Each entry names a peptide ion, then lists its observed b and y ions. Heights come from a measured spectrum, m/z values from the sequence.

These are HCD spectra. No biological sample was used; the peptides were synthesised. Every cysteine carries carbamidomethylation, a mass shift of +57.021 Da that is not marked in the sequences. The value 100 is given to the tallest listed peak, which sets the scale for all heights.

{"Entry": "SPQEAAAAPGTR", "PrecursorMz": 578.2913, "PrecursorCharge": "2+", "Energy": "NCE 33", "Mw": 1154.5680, "peak_mz": [175.119, 185.092, 276.167, 313.151, 333.188, 430.241, 442.193, 486.249, 501.278, 513.230, 534.775, 572.315, 584.267, 643.352, 655.305, 714.389, 726.342, 843.432, 971.490, 981.464], "i": [8, 30, 1, 13, 3, 62, 31, 4, 47, 18, 38, 73, 9, 92, 6, 100, 5, 85, 43, 1], "ann": ["y1", "b2", "y2", "b3", "y3", "y4", "b4", "y10++", "y5", "b5", "y11++", "y6", "b6", "y7", "b7", "y8", "b8", "y9", "y10", "b11"]}

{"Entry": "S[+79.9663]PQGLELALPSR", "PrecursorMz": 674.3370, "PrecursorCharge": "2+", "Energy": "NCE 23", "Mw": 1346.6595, "peak_mz": [175.119, 359.204, 393.117, 450.138, 472.288, 542.311, 543.325, 563.223, 590.838, 692.265, 785.452, 805.349, 876.386, 898.536, 955.557, 989.470], "i": [3, 100, 14, 6, 42, 21, 31, 14, 12, 9, 41, 9, 15, 14, 51, 20], "ann": ["y1", "y3", "b3", "b4", "y4", "y10++", "y5", "b5", "y11++", "b6", "y7", "b7", "b8", "y8", "y9", "b9"]}

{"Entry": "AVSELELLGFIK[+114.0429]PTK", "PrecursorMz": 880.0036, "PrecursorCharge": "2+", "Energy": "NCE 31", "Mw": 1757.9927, "peak_mz": [147.113, 171.113, 248.160, 258.145, 345.213, 387.187, 500.271, 587.351, 629.314, 700.435, 742.398, 756.427, 794.951, 844.485, 847.504, 855.482, 904.525, 912.504, 1017.609, 1059.572, 1130.693, 1172.656, 1259.736, 1372.820, 1414.794, 1501.862, 1588.895], "i": [4, 9, 2, 6, 47, 12, 9, 28, 20, 12, 20, 6, 3, 2, 16, 7, 100, 4, 47, 4, 32, 2, 29, 9, 2, 2, 5], "ann": ["y1", "b2", "y2", "b3", "y3", "b4", "b5", "y4", "b6", "y5", "b7", "b13++", "y13++", "y14++", "y6", "b8", "y7", "b9", "y8", "b10", "y9", "b11", "y10", "y11", "b12", "y12", "y13"]}

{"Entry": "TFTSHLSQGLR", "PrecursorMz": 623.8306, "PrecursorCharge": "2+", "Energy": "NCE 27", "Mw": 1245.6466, "peak_mz": [175.119, 249.123, 288.203, 345.224, 350.171, 405.733, 437.203, 449.249, 473.283, 499.773, 560.315, 573.307, 574.262, 673.399, 687.346, 774.378, 810.458, 897.490, 902.437, 959.458, 998.538, 1072.542], "i": [13, 39, 2, 11, 11, 37, 4, 33, 9, 100, 63, 28, 17, 57, 23, 4, 35, 37, 3, 3, 56, 5], "ann": ["y1", "b2", "y2", "y3", "b3", "y7++", "b4", "y8++", "y4", "y9++", "y5", "y10++", "b5", "y6", "b6", "b7", "y7", "y8", "b8", "b9", "y9", "b10"]}

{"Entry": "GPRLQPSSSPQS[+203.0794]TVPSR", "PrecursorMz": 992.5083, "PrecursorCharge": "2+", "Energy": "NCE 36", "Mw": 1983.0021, "peak_mz": [155.081, 175.119, 311.183, 359.204, 424.267, 458.272, 552.325, 823.442, 910.474, 915.471, 963.998, 977.490, 1074.543, 1161.575, 1432.691], "i": [8, 59, 53, 66, 33, 13, 44, 11, 30, 14, 9, 68, 40, 13, 100], "ann": ["b2", "y1", "b3", "y3", "b4", "y4", "b5", "b8", "b9", "y15++", "y16++", "y7", "y8", "y9", "y12"]}

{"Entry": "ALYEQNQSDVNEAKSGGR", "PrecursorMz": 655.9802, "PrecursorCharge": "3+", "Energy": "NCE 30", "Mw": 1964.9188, "peak_mz": [175.119, 185.128, 232.140, 289.162, 348.192, 376.194, 409.709, 477.234, 516.757, 560.273, 605.293, 624.302, 681.324, 745.353, 809.874, 818.411, 891.406, 1032.507, 1148.522, 1361.640, 1489.699], "i": [6, 46, 6, 29, 20, 100, 5, 11, 4, 5, 4, 2, 11, 20, 15, 42, 28, 8, 4, 9, 3], "ann": ["y1", "b2", "y2", "y3", "b3", "y4", "y8++", "b4", "y10++", "y11++", "b5", "y12++", "y13++", "y14++", "y15++", "y8", "y16++", "y10", "b10", "y13", "y14"]}

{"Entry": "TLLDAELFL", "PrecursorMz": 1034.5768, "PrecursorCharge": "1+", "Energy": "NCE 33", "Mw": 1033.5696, "peak_mz": [215.139, 279.170, 328.223, 443.250, 514.287, 643.330, 756.414], "i": [100, 19, 18, 41, 37, 50, 11], "ann": ["b2", "y2", "b3", "b4", "b5", "b6", "b7"]}

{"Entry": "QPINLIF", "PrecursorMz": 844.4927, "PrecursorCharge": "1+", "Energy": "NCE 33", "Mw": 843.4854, "peak_mz": [226.119, 279.170, 339.203, 453.246, 566.330, 679.414], "i": [20, 16, 100, 40, 68, 40], "ann": ["b2", "y2", "b3", "b4", "b5", "b6"]}

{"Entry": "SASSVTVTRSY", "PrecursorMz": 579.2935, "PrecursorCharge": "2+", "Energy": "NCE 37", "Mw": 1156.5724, "peak_mz": [159.076, 182.081, 246.108, 269.113, 333.140, 425.214, 526.262, 625.330, 726.378, 825.446, 912.479, 999.511], "i": [39, 5, 9, 4, 2, 4, 20, 25, 100, 43, 22, 24], "ann": ["b2", "y1", "b3", "y2", "b4", "y3", "y4", "y5", "y6", "y7", "y8", "y9"]}

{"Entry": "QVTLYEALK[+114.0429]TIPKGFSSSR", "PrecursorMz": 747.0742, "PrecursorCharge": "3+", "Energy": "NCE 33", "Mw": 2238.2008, "peak_mz": [175.119, 228.134, 329.182, 433.230, 436.215, 540.296, 583.283, 640.305, 661.365, 717.907, 753.425, 768.400, 817.947, 865.453, 899.478, 902.504, 956.020, 978.537, 1006.544, 1079.584, 1321.722, 1505.844], "i": [22, 18, 10, 14, 5, 4, 3, 20, 12, 9, 32, 6, 25, 100, 38, 4, 7, 16, 21, 30, 9, 4], "ann": ["y1", "b2", "b3", "y8++", "y4", "y10++", "y5", "y6", "y11++", "y12++", "y13++", "y7", "y14++", "y8", "y15++", "b15++", "y16++", "y9", "y17++", "y10", "y11", "y13"]}

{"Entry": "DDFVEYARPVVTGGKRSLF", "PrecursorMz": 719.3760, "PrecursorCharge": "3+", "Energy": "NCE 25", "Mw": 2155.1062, "peak_mz": [231.061, 378.130, 433.248, 477.198, 658.893, 694.412, 764.441, 775.944, 840.465, 865.489, 889.999, 963.533], "i": [12, 44, 12, 12, 6, 19, 6, 44, 100, 6, 44, 12], "ann": ["b2", "b3", "y8++", "b4", "y12++", "y13++", "y7", "y14++", "y15++", "y8", "y16++", "y17++"]}

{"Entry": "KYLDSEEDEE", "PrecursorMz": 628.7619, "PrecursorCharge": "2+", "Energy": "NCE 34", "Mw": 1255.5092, "peak_mz": [148.060, 277.103, 292.166, 392.130, 405.250, 520.277, 607.309, 736.351, 865.394, 980.421, 1109.463], "i": [100, 6, 8, 3, 24, 26, 8, 19, 16, 39, 10], "ann": ["y1", "y2", "b2", "y3", "b3", "b4", "b5", "b6", "b7", "b8", "b9"]}

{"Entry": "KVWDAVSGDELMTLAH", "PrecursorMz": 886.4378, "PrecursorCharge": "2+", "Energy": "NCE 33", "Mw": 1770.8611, "peak_mz": [156.077, 227.114, 228.171, 340.198, 414.250, 441.246, 529.277, 544.256, 572.286, 600.314, 600.798, 685.370, 699.382, 716.842, 773.385, 786.414, 814.413, 929.440, 958.463, 986.461, 1073.493, 1087.505, 1172.562, 1200.589, 1243.599, 1331.630, 1358.626, 1432.678, 1544.705, 1545.762, 1616.799], "i": [100, 46, 11, 15, 13, 20, 15, 3, 11, 11, 3, 5, 17, 4, 1, 5, 6, 2, 5, 9, 27, 7, 10, 8, 9, 3, 6, 2, 4, 3, 1], "ann": ["y1", "y2", "b2", "y3", "b3", "y4", "b4", "b10++", "y5", "b5", "b11++", "y6", "b6", "b13++", "b14++", "b7", "y7", "y8", "b9", "y9", "y10", "b10", "y11", "b11", "y12", "b12", "y13", "b13", "y14", "b14", "b15"]}